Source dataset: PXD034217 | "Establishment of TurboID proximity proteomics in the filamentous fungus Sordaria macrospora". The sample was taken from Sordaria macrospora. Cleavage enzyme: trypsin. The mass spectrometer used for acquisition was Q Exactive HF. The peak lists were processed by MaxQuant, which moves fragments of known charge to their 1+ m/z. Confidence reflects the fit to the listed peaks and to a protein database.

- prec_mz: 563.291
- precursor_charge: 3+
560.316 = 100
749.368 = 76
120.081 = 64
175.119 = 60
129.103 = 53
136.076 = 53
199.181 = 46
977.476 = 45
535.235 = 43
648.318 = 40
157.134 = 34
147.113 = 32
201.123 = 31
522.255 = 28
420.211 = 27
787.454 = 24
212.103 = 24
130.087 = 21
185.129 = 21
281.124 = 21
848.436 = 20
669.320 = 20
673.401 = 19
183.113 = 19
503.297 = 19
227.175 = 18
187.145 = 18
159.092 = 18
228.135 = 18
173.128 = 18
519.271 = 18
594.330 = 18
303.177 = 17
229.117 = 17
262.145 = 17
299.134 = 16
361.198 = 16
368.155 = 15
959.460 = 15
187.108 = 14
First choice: LLSPNSVEVTLDDGTK
Certainty: high
Calculated monoisotopic mass: 1686.8676 Da; Share of listed intensity explained: 41%; Bond coverage: 8 of 15; Source protein: Glutathione reductase (SMACR_04094, A0A8S8ZM05); Position in protein: 156-171; Species: Sordaria macrospora
Fragment assignments:
y1	147.113
y4	420.211
y5	535.235
y6	648.318
y7	749.368
y8	848.436
y9	977.476
b2	227.175
y1-H2O	129.103
y1-NH3	130.087
y9-H2O	959.460
b6-H2O	594.330
a2	199.181
int SPN-H2O	281.124
int SPN	299.134